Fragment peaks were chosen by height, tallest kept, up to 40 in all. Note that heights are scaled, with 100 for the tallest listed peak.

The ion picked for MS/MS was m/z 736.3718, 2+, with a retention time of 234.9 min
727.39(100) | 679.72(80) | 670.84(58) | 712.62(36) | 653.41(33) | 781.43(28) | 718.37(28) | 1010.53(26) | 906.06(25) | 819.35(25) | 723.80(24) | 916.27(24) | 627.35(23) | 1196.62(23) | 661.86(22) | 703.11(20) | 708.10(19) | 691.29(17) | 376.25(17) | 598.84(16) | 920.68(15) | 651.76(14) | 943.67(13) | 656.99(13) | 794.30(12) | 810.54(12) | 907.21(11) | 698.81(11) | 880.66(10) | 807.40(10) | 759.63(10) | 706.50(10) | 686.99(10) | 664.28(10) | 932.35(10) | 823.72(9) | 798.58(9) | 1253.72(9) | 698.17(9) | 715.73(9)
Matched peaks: 653.41 = b(3), 691.29 = y(7), 727.39 = prec-H2O++, 781.43 = b(4), 819.35 = y(8), 932.35 = y(9), 1010.53 = b(7), 1196.62 = b(8), 1253.72 = b(9)
Likeliest peptide: (+229.16)-FYIQGGDWGSL 99%
Modifications: a TMT 6/10/11-plex tag on the N-terminus
Elemental formula: C67[13C]4H99N14[15N]O19
Matched intensity: 32%
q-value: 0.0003
Protein's organism: Rattus norvegicus
Peptide ends: one end was not made by the enzyme
Order not fixed by the main ion series: F1-Y2, G5-D7, S10-L11

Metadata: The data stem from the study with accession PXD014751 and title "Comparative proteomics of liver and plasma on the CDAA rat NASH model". This one is from Rattus norvegicus. The protease here was trypsin. Measured on Orbitrap Fusion Lumos (CID). Fragment tolerance: 0.5 m/z.